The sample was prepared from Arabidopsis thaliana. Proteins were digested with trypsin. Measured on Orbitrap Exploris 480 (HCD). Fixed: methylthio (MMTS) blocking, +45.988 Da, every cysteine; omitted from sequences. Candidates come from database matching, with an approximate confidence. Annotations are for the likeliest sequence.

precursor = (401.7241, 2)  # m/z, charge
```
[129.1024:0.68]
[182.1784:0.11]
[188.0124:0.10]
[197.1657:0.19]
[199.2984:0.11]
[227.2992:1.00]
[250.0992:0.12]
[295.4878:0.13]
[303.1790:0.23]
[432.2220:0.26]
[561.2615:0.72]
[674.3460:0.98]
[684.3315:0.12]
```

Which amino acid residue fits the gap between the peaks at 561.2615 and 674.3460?
They sit 113.0845 apart, and that matches leucine or isoleucine (L/I) (residue mass 113.0841).

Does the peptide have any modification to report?
The answer is no.

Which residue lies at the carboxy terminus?
The residue is arginine (R).

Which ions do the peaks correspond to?
674.35 (y6), 561.26 (y5), 432.22 (y4), 303.18 (y3)

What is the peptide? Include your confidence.
KLEEAGR (very strong, 99%)

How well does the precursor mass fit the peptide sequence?
The deviation from the calculated m/z of 401.7245 is -1.0 ppm.

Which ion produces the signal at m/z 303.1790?
mz=303.1790; ion=y3; description=the last 3 residues (AGR), charge 1+